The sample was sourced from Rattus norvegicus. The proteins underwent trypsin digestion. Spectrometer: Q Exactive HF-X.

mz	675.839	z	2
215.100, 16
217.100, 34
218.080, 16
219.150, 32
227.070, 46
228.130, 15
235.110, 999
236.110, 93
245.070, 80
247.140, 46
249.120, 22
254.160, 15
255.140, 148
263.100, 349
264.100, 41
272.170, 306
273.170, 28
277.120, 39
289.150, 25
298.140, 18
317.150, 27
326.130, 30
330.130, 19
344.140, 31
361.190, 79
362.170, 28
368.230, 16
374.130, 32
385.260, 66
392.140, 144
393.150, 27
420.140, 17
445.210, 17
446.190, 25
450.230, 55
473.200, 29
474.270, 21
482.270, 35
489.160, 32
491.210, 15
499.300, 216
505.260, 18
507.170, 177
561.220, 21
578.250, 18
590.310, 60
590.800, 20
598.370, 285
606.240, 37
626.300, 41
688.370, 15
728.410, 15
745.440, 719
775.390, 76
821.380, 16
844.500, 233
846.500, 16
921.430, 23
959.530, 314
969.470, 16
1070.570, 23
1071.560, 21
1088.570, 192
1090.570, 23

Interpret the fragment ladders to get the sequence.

Since the precursor at m/z 675.839 has charge 2+, its neutral mass is 1349.663 Da.

y ladder as read from the C-terminus, with water plus a proton (19.018) as the base:
y2 272.170: +253.152 = a gap that may be P + R (this step gives no order)
y3 385.260: +113.090 = L/I
y4 499.300: +114.040 = N
y5 598.370: +99.070 = V
y6 745.440: +147.070 = F
y7 844.500: +99.060 = V
y8 959.530: +115.030 = D
y9 1088.570: +129.040 = E
Between the last y ion and the whole peptide (MH+): 262.10 = a gap that may be D + F, or M + M (this step gives no order)

For the b series, read from the N-terminus and start from a proton (1.007):
b2 263.100: +262.093 = a gap that may be D + F, or M + M (this step gives no order)
b3 392.140: +129.040 = E
b4 507.170: +115.030 = D
b5 606.240: +99.070 = V

These singly charged ions give only part of the sequence: <262.093>EDVFVNL<253.152>. I and L are not distinguished.

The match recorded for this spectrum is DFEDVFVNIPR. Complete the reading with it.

DF weighs 262.095, for the gap of 262.093.
PR weighs 253.154, for the gap of 253.152.
The peptide's calculated mass is 1349.662 Da.

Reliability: 0.99
Ion assignments: int(DV) (215.10) | a2 (235.11) | y2-H2O (254.16) | b2 (263.10) | y2 (272.17) | int(FE) (277.12) | int(DVF) (362.17) | y3-NH3 (368.23) | b3-H2O (374.13) | y3 (385.26) | b3 (392.14) | int(FVNI) (474.27) | y4-NH3 (482.27) | b4-H2O (489.16) | int(FEDV) (491.21) | y4 (499.30) | b4 (507.17) | y5 (598.37) | b5 (606.24) | y6-NH3 (728.41) | y6 (745.44) | y7 (844.50) | y8 (959.53) | y9-H2O (1070.57) | y9-NH3 (1071.56) | y9 (1088.57)